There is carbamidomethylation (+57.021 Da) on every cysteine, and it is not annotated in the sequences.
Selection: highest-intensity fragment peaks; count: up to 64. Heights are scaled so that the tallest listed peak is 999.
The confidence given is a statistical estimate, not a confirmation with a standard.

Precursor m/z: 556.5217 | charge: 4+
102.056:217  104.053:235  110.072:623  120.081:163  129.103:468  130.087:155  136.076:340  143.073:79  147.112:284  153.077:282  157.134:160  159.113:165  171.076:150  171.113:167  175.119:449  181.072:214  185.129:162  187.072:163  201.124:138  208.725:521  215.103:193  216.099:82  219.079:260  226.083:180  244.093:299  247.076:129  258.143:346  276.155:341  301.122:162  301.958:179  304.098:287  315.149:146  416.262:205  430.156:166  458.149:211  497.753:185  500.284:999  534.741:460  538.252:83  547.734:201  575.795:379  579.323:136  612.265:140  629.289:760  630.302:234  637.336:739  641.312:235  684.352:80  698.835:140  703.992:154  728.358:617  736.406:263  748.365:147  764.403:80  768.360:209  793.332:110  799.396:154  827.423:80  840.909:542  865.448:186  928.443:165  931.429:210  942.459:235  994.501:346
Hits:
1) KQENEVVDMGVEEVHPLDR, confident
PTMs: none
Precursor mass error: -2.7 ppm
Backbone bonds with an ion: 11 of 18
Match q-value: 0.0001
Marked peaks: [(175.119, "y1"), (500.284, "y4"), (637.336, "y5"), (736.406, "y6"), (865.448, "y7"), (994.501, "y8"), (497.753, "y8^2"), (575.795, "y10^2"), (641.312, "y11^2"), (698.835, "y12^2"), (748.365, "y13^2"), (629.289, "b5"), (315.149, "b5^2"), (728.358, "b6"), (827.423, "b7"), (942.459, "b8"), (612.265, "b5-NH3"), (215.103, "int. VD"), (216.099, "int. EN-CO"), (219.079, "int. DM-CO"), (226.083, "int. EN-H2O"), (244.093, "int. EN"), (247.076, "int. DM"), (304.098, "int. DMG"), (102.056, "imm. E"), (104.053, "imm. M"), (110.072, "imm. H")]

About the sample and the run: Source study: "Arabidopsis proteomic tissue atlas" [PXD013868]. Species: Arabidopsis thaliana. Recorded for this sample: strain: Columbia-0; genotype: wild type. Digestion protease: trypsin. Run on Q Exactive HF, fragmented with HCD.